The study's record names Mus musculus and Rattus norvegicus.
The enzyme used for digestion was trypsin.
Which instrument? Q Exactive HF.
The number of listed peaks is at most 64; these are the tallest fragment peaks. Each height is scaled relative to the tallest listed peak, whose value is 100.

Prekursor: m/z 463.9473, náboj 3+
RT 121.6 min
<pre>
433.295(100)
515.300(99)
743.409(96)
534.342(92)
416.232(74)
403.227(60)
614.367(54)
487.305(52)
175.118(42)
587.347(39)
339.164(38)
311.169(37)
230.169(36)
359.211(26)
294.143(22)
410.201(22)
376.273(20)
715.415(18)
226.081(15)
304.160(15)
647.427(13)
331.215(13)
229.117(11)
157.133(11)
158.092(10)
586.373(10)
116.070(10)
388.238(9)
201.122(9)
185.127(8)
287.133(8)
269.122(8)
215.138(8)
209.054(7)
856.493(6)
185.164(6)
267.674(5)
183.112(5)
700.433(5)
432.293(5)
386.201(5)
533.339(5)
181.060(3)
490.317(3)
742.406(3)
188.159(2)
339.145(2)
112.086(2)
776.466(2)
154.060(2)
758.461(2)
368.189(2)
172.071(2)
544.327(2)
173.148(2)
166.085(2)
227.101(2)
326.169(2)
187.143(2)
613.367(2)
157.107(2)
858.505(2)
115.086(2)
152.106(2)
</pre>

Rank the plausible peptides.
[+229.1629]-EGVVEITGK[+229.1629]
Posterior probability: 99%
Also possible: none

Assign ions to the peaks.
376.27 = y1 +K[+229.1629], 433.30 = y2 +G, 534.34 = y3 +T, 267.67 = y3++, 647.43 = y4 +I, 776.47 = y5 +E, 359.21 = b1 +[+229.1629]-E, 416.23 = b2 +G, 515.30 = b3 +V, 614.37 = b4 +V, 743.41 = b5 +E, 856.49 = b6 +I, 758.46 = y5-H2O, 858.51 = y6-NH3, 331.22 = a1, 388.24 = a2, 487.31 = a3, 586.37 = a4, 715.42 = a5, 187.14 = internal-IT-CO, 201.12 = internal-VE-CO, 215.14 = internal-IT, 229.12 = internal-VE, 230.17 = cleaved tag